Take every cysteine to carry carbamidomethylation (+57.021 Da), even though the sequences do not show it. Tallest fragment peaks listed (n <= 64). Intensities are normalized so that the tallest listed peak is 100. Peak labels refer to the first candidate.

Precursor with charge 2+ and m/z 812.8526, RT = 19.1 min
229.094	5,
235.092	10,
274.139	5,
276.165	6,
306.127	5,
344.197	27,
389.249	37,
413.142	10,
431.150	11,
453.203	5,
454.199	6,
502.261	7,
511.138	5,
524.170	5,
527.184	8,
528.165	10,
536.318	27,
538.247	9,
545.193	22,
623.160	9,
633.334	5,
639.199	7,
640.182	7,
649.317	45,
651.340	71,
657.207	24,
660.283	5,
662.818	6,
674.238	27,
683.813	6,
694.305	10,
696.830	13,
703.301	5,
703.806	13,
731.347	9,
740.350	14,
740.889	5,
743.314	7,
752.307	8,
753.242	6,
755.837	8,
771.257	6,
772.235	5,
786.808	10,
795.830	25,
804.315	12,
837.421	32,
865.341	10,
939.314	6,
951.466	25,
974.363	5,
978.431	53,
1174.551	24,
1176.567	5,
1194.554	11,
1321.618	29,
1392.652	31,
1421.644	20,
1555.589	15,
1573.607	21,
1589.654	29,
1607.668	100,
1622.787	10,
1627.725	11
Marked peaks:
276.165,y2 +TR
389.249,y3 +L
536.318,y4 +F
651.340,y5 +D
837.421,y6 +W
951.466,y7 +N
1194.554,y9 +NE
431.150,b4
545.193,b5 +N
674.238,b6 +E
974.363,b8 +NW
633.334,y5-18
703.301,y11-17^2
413.142,b4-18
527.184,b5-18
528.165,b5-17
657.207,b6-17
771.257,b7-17
Putative peptide: DSNNNENWDFLTR (99%)
Theoretical neutral mass: 1623.6914 Da
Mass error: -0.4 ppm
Intensity explained: 33%
Protein: Uncharacterized protein YJL132W (YJL132W, P47014)
Measured neutral mass: 1623.691 Da
Residues whose order the peaks leave open: D1-N4, T12-R13

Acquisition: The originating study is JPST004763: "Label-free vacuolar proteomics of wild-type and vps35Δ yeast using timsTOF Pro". Origin (species): Saccharomyces cerevisiae. Vacuoles were isolated from wild-type and vps35 deletion Saccharomyces cerevisiae grown to stationary phase and analysed by label-free proteomics. The aim was to identify retromer cargoes that accumulate in vacuoles when the retromer subunit Vps35 is missing. The sample: strain: BY4741; material: isolated vacuoles; genotype: wild type; time: stationary phase. For digestion, trypsin was used. Instrument: timsTOF Pro.